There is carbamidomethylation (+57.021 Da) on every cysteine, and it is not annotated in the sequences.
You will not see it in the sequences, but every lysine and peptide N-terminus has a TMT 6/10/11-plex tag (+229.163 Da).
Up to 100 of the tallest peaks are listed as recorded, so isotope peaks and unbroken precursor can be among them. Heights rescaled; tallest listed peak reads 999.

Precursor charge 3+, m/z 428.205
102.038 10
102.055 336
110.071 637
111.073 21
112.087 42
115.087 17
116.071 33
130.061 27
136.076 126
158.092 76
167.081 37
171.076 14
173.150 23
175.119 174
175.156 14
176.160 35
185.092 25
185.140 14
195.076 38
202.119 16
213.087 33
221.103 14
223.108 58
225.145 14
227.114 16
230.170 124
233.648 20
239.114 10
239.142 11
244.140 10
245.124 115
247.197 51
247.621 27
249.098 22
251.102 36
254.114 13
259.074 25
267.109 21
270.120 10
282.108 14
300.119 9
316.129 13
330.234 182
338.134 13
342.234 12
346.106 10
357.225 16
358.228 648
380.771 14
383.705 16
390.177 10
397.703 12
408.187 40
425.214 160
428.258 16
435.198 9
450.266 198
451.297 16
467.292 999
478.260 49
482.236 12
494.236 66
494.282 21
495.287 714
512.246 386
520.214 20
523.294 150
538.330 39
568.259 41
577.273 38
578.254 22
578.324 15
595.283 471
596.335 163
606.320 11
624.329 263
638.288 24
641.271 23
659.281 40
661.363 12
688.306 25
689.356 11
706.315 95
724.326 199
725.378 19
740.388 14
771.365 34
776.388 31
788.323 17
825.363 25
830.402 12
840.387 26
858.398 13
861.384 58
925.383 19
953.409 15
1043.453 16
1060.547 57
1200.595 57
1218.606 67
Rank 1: QHEM(+15.99)SYSR
ID confidence: 99%
PTMs: oxidation on M4; Elemental formula: C50[13C]4H84N15[15N]O18S; Theoretical neutral mass: 1281.5975 Da; From protein: Large ribosomal subunit protein bL20 (rplT, P66107); Taxon: Staphylococcus aureus; Residues the ladder does not order: Y6-S7
Annotation: imm. E at 102.055, imm. H at 110.071, imm. H isotope at 111.073, imm. R-NH3 at 112.087, imm. Y at 136.076, y1-NH3 at 158.092, y1 at 175.119, internal SY-CO at 223.108, tag ion at 230.170, internal HE-CO at 239.114, b2-H2O++ at 239.142, y2-H2O at 244.140, y2-NH3 at 245.124, y4-H2O++ at 247.621, internal HE-H2O at 249.098, internal SY at 251.102, internal HE at 267.109, a1 at 330.234, internal SYS at 338.134, b1 at 358.228, y3-NH3 at 408.187, y3 at 425.214, a2 at 467.292, b2-NH3 at 478.260, y4-H2O at 494.236, b2 at 495.287, y4 at 512.246, y5-CH4SO at 595.283, a3 at 596.335, b3-H2O at 606.320, b3 at 624.329, y5-H2O at 641.271, y5 at 659.281, y6-CH4SO at 724.326, b4 at 771.365, y6 at 788.323, a5 at 830.402, b5-H2O at 840.387, b5 at 858.398, y7-CH4SO at 861.384, y7 at 925.383

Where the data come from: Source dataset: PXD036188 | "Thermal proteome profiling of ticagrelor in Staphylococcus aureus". Sample species: Staphylococcus aureus. The sample: tmt mix: ticagrelor doses and temperatures (2D thermal proteome profiling). Digestion was done with trypsin. Source instrument: Q Exactive.